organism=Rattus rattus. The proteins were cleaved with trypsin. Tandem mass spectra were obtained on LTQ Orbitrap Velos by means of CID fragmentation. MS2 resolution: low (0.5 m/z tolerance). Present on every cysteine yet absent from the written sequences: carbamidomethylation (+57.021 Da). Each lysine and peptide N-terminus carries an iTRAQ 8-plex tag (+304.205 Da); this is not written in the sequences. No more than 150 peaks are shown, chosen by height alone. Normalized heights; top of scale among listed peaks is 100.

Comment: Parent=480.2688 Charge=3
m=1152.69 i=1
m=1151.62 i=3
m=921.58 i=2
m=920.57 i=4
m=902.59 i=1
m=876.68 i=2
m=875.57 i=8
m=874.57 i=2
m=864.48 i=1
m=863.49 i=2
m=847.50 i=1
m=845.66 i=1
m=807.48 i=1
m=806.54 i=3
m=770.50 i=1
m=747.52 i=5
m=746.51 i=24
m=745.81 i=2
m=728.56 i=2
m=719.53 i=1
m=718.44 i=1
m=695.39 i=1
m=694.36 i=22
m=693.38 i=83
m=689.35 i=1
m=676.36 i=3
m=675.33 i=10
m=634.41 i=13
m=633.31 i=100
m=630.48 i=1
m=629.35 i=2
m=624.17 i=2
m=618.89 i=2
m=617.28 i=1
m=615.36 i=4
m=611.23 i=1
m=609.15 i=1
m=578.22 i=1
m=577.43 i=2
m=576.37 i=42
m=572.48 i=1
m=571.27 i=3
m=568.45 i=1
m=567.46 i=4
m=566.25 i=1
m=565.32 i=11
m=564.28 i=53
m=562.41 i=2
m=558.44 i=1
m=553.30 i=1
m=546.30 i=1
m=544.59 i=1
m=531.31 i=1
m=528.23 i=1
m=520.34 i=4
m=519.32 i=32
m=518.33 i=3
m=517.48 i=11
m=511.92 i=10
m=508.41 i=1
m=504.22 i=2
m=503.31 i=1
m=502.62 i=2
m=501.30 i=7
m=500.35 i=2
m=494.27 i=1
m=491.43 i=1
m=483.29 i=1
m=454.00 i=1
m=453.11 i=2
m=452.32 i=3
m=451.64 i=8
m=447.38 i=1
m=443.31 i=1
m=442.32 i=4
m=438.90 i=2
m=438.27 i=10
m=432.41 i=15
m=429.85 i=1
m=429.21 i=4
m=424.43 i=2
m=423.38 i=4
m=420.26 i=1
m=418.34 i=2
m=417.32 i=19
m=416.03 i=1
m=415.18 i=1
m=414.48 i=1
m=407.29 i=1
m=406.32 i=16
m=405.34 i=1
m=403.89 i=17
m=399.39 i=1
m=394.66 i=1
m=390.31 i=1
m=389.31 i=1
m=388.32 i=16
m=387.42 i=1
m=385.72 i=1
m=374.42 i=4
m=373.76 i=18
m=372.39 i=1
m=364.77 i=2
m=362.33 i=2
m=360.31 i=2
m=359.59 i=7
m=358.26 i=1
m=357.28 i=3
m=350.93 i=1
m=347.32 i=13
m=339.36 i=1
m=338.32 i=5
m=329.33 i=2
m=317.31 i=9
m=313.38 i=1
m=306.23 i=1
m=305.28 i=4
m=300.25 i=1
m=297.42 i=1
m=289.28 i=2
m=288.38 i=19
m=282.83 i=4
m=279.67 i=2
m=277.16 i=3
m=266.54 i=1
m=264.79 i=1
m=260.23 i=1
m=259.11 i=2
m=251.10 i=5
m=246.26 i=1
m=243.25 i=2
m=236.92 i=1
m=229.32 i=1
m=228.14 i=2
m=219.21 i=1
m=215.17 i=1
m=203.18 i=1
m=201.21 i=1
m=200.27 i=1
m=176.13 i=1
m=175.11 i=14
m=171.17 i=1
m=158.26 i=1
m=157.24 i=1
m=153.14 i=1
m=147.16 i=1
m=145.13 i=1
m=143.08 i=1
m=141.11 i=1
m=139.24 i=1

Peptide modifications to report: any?
Yes (oxidation on M7).

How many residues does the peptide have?
The peptide is 10 residues long.

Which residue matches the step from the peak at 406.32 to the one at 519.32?
A gap of 113.00 fits leucine or isoleucine (L/I), residue mass 113.08.

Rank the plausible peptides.
TLGGLEM[+15.9949]ELR (0.99)

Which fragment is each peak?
[(175.11, "y1 +R"), (288.38, "y2 +L"), (417.32, "y3 +E"), (564.28, "y4 +M[+15.9949]"), (282.83, "y4(2+)"), (693.38, "y5 +E"), (347.32, "y5(2+)"), (806.54, "y6 +L"), (403.89, "y6(2+)"), (863.49, "y7 +G"), (432.41, "y7(2+)"), (920.57, "y8 +G"), (517.48, "y9(2+) +L"), (406.32, "b1 +T"), (519.32, "b2 +L"), (317.31, "b4(2+) +GG"), (746.51, "b5 +L"), (373.76, "b5(2+)"), (875.57, "b6 +E"), (438.27, "b6(2+)"), (511.92, "b7(2+) +M[+15.9949]"), (1151.62, "b8 +E"), (675.33, "y5-H2O"), (338.32, "y5-H2O(2+)"), (423.38, "y7-H2O(2+)"), (501.30, "b2-H2O"), (615.36, "b4-H2O"), (567.46, "b8-H2O(2+)"), (576.37, "b3 or b8(2+)"), (633.31, "b9(2+) or b4"), (407.29, "b1 iso1"), (418.34, "y3 iso1"), (520.34, "b2 iso1"), (565.32, "y4 iso1"), (694.36, "y5 iso1"), (747.52, "b5 iso1"), (807.48, "y6 iso1"), (864.48, "y7 iso1"), (876.68, "b6 iso1"), (921.58, "y8 iso1"), (1152.69, "b8 iso1")]

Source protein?
Hypoxia up-regulated protein 1 (Hyou1, Q63617, Rattus norvegicus), residues 269 to 278.

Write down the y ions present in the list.
y1, y2, y3, y4, y5, y6, y7, y8 and y9.